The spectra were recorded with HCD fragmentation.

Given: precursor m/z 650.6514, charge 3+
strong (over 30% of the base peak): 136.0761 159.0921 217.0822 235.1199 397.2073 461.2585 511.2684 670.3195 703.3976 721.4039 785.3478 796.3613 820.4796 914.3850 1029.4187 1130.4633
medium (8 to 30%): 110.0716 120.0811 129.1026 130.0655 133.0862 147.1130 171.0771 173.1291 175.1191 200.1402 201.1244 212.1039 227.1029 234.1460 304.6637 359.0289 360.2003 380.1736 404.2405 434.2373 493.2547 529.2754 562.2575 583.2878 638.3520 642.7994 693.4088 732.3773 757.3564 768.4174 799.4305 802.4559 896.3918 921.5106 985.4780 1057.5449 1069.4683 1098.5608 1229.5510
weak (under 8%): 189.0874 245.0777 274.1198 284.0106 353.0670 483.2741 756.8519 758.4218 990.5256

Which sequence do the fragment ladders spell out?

The 3+ precursor ion, m/z 650.6514, has neutral mass 1948.932 Da.

For the y series, read from the C-terminus and start from water plus a proton (19.018):
y1 147.1130: +128.0952 = K
y2 234.1460: +87.0330 = S
y3 397.2073: +163.0613 = Y
y4 583.2878: +186.0805 = W
y5 670.3195: +87.0317 = S
y6 785.3478: +115.0283 = D
y7 914.3850: +129.0372 = E
y8 1029.4187: +115.0337 = D
y9 1130.4633: +101.0446 = T
y10 1229.5510: +99.0877 = V
The whole peptide (MH+) lies 720.39 above the last y ion, matching an unread stretch

b ions read from the N-terminal end; the starting point is a proton (1.007):
b2 235.1199: +234.1126 = possibly A + Y, or F + S, or H + P
b4 511.2684: +276.1485 = possibly L/I + Y
b6 721.4039: +210.1355 = possibly L/I + P
b7 820.4796: +99.0757 = V
b8 921.5106: +101.0310 = T

These steps get as far as (234.1126 Da)(276.1485 Da)(210.1355 Da)VTDEDSWYSK, leaving the gaps open.

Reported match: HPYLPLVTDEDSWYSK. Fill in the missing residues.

234.1126 Da is HP, whose residues add up to 234.112.
276.1485 Da is YL, whose residues add up to 276.147.
210.1355 Da is PL, whose residues add up to 210.137.
Total: 1948.921 Da calculated, 1948.932 Da from the precursor.

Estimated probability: 99%
Matched peaks:
110.0716 immonium H
129.1026 y1-H2O
136.0761 immonium Y
147.1130 y1
159.0921 immonium W
173.1291 internal-VT-CO
189.0874 internal-TD-CO
201.1244 internal-VT
217.0822 internal-TD
234.1460 y2
235.1199 b2
245.0777 internal-DE
274.1198 internal-SW
304.6637 b5++
380.1736 b3-H2O
397.2073 y3
461.2585 b8++
483.2741 a4
493.2547 b4-H2O
511.2684 b4
583.2878 y4
670.3195 y5
693.4088 a6
703.3976 b6-H2O
721.4039 b6
785.3478 y6
802.4559 b7-H2O
820.4796 b7
896.3918 y7-H2O
914.3850 y7
921.5106 b8
1029.4187 y8
1130.4633 y9
1229.5510 y10